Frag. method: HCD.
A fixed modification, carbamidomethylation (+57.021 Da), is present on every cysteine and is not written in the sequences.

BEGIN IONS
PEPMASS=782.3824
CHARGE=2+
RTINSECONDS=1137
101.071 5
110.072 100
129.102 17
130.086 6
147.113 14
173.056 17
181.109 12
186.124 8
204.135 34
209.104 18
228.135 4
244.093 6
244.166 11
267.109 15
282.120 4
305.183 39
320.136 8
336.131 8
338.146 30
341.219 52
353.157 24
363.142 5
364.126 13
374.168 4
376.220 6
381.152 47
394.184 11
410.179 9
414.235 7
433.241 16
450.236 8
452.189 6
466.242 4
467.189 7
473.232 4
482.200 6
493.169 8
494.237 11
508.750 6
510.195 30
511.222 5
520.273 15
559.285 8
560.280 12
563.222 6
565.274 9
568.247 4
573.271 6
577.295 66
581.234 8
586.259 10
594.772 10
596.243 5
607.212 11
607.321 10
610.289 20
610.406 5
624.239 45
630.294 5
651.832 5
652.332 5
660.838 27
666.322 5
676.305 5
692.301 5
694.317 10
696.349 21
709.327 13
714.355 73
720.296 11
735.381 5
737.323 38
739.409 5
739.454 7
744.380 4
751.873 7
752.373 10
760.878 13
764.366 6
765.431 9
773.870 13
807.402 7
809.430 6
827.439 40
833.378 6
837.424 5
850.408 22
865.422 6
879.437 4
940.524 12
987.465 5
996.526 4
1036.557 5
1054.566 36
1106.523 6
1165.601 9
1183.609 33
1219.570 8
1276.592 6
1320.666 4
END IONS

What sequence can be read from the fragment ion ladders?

The neutral mass is 1562.750 Da for the 2+ precursor at m/z 782.3824.

y series, read from the C-terminus, starting from water plus a proton (19.018):
y1 147.113: +128.095 = K
y2 204.135: +57.022 = G
y3 305.183: +101.048 = T
y4 376.220: +71.037 = A
y5 433.241: +57.021 = G
y6 520.273: +87.032 = S
y7 577.295: +57.022 = G
y8 714.355: +137.060 = H
y9 827.439: +113.084 = L/I
y10 940.524: +113.085 = L/I
y11 1054.566: +114.042 = N
y12 1183.609: +129.043 = E
y13 1320.666: +137.057 = H
The last y ion falls 243.09 short of MH+, which corresponds to a gap (could be D + Q, or E + N, or G + W, in either order)

b ladder (N-terminus first), start = proton (1.007):
b(n) 173.056: +172.049 = a gap (could be D + G, in either order)
b(n) 244.093: +71.037 = A
b(n) 381.152: +137.059 = H
b(n) 510.195: +129.043 = E
b(n) 624.239: +114.044 = N
b(n) 737.323: +113.084 = L/I
b(n) 850.408: +113.085 = L/I
b(n) 987.465: +137.057 = H

Together the steps give <gap 172.049>AHENLLHGSGATGK, with each open stretch written as its mass. Mass does not tell L from I, so L stands for either.

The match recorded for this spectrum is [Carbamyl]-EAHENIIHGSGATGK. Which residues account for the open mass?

172.049: [Carbamyl]-E, 172.048 by calculation
Total: 1562.744 Da calculated, 1562.750 Da from the precursor.

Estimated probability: 99%
Fragment matches:
mz,ion
147.113,y1
204.135,y2
305.183,y3
376.220,y4
433.241,y5
520.273,y6
577.295,y7
714.355,y8
827.439,y9
940.524,y10
1054.566,y11
1183.609,y12
1320.666,y13
660.838,y13^2
696.349,y14^2
173.056,b1
244.093,b2
381.152,b3
510.195,b4
624.239,b5
737.323,b6
850.408,b7
987.465,b8
494.237,b8^2
594.772,b11^2
630.294,b12^2
709.327,b14^2
129.102,y1-18
130.086,y1-17
186.124,y2-18
559.285,y7-18
809.430,y9-18
1036.557,y11-18
1165.601,y12-18
651.832,y13-18^2
363.142,b3-18
607.212,b5-17
720.296,b6-17
833.378,b7-17
586.259,b11-17^2
353.157,a3
482.200,a4
596.243,a5
773.870,precursor-17^2
181.109,AH-28 internal
209.104,AH internal
228.135,NI internal
267.109,HE internal
282.120,HGS internal
320.136,AHE-18 internal
338.146,AHE internal
341.219,NII internal
452.189,AHEN internal
110.072,Imm-H
652.332,y13-18^2 iso1